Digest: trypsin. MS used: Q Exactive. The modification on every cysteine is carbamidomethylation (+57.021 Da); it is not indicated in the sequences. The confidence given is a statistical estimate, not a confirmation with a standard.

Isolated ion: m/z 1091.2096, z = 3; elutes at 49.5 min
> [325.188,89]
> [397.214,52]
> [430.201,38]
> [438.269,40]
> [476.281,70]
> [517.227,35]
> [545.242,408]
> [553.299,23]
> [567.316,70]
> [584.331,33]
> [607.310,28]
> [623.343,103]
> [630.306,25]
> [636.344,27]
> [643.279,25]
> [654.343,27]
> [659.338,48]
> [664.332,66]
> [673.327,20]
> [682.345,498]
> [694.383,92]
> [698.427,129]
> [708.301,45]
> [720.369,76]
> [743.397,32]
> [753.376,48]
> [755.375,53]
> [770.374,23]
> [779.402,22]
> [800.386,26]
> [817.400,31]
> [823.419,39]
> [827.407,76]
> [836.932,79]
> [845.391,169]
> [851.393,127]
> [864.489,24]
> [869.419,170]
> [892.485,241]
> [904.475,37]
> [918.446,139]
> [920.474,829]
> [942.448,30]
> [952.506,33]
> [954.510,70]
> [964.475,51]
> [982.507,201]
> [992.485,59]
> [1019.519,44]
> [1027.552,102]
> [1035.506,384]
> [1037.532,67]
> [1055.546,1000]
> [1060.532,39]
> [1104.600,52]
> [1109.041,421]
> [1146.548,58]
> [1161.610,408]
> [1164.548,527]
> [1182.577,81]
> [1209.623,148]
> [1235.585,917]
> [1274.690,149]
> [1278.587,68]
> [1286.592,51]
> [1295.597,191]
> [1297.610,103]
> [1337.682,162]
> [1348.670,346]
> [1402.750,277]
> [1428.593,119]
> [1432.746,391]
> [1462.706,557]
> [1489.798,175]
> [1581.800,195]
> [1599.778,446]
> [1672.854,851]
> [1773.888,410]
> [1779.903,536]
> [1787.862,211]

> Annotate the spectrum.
{"325.188": "int PLN", "397.214": "b4", "476.281": "y4", "545.242": "int PGGAFD", "567.316": "b6", "623.343": "y5", "664.332": "b7-H2O", "682.345": "b7", "694.383": "y6", "779.402": "b8", "823.419": "y7", "836.932": "y15++", "864.489": "a9", "892.485": "b9", "920.474": "y8", "1027.552": "a10", "1035.506": "y9", "1037.532": "b10-H2O", "1055.546": "b10", "1060.532": "y20++", "1109.041": "y21++", "1146.548": "y10-H2O", "1164.548": "y10", "1209.623": "b12", "1235.585": "y11", "1337.682": "b14", "1348.670": "y12", "1462.706": "y13", "1599.778": "b16", "1672.854": "y15", "1787.862": "y16"}

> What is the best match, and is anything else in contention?
PLGEGLDPLYPGGAFDPLNLAEDPEAFSELK (prob. 99%)